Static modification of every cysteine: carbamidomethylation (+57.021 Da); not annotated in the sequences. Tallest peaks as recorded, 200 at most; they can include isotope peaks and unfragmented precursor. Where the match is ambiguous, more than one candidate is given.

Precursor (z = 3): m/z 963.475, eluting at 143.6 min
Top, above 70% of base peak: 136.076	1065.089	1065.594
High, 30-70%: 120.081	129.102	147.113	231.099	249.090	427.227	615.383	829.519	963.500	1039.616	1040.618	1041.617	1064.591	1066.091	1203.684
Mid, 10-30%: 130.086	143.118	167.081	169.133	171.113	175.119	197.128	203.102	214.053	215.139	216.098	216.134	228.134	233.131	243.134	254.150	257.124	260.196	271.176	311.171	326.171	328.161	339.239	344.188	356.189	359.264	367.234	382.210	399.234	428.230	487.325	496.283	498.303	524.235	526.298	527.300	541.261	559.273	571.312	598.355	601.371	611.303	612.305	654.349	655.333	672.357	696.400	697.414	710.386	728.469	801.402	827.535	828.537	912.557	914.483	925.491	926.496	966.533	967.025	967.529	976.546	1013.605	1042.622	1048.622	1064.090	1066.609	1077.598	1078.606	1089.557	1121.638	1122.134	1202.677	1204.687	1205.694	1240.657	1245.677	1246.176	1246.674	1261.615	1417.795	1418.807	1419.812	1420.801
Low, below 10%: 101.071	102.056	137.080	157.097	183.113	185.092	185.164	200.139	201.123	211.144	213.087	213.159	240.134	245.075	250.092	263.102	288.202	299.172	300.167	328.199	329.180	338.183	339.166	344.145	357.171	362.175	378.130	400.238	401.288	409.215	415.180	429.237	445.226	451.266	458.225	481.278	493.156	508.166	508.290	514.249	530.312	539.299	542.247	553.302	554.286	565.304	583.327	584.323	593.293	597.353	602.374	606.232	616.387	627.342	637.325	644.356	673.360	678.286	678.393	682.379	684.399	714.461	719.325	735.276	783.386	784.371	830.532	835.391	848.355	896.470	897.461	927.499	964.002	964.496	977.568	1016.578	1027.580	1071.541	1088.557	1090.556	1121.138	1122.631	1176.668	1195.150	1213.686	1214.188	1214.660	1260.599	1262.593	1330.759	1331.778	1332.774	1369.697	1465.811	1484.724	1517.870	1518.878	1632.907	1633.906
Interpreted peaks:
- y1+, 147.11
- y2+, 260.20
- y3+, 359.26
- y4+, 487.33
- y5+, 615.38
- y6+, 728.47
- y7+, 829.52
- y8+, 976.55
- y9+, 1077.60
- y9++, 539.30
- y10+, 1240.66
- y11+, 1369.70
- y12+, 1484.72
- b2+, 231.10
- b3+, 344.19
- b4+, 445.23
- b5+, 559.27
- b6+, 672.36
- b7+, 801.40
- b8+, 914.48
- b9+, 1027.58
- y1-H2O+, 129.10
- y1-NH3+, 130.09
- y5-NH3+, 598.36
- y8-CH4SO+, 912.56
- y9-CH4SO+, 1013.61
- y10-CH4SO+, 1176.67
- b2-H2O+, 213.09
- b3-H2O+, 326.17
- b4-H2O+, 427.23
- b5-H2O+, 541.26
- b5-NH3+, 542.25
- b6-H2O+, 654.35
- b6-NH3+, 655.33
- b7-H2O+, 783.39
- b7-NH3+, 784.37
- b8-H2O+, 896.47
- b8-NH3+, 897.46
- a2+, 203.10
- LTN-H2O internal, 311.17
- LTN internal, 329.18
- LDD internal, 344.15
- M(ox)TI internal, 362.18
- DDF internal, 378.13
- ELTN internal, 458.23
- DDFD internal, 493.16
- Q immonium, 101.07
- E immonium, 102.06
- F immonium, 120.08
- Y immonium, 136.08
- Y immonium isotope, 137.08
- b4-H2O+ isotope, 428.23
- b4-H2O+ 2nd isotope, 429.24
- y5+ isotope, 616.39
- b6+ isotope, 673.36
- y9+ isotope, 1078.61
Ranked matches:
* TELTNIELLDDFDEYTM(ox)TIQQVIK [0.99]
Modified residues: oxidation on M17 | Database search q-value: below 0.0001 | Precursor neutral mass: 2887.403 Da
Looks chimeric with: VAGAGAVGLGGDYDGVTM(ox)LPVGLEDVSKYPDLIAELLR (4+, m/z 962.50): b2+ 171.11, y1+ 175.12, b3+ 228.13, y2+ 288.20, b4+ 299.17, y3+ 401.29, b7+ 526.30, y5+ 601.37, b9+ 696.40, y7+ 827.54, y9+ 1039.62, y10+ 1202.68

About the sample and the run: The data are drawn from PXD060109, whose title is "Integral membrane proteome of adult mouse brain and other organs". Sample species: Mus musculus. Experimental condition: genotype: wild type; material: lung; extract: integral membrane fraction (carbonate-extracted); time: adult. Digest: trypsin.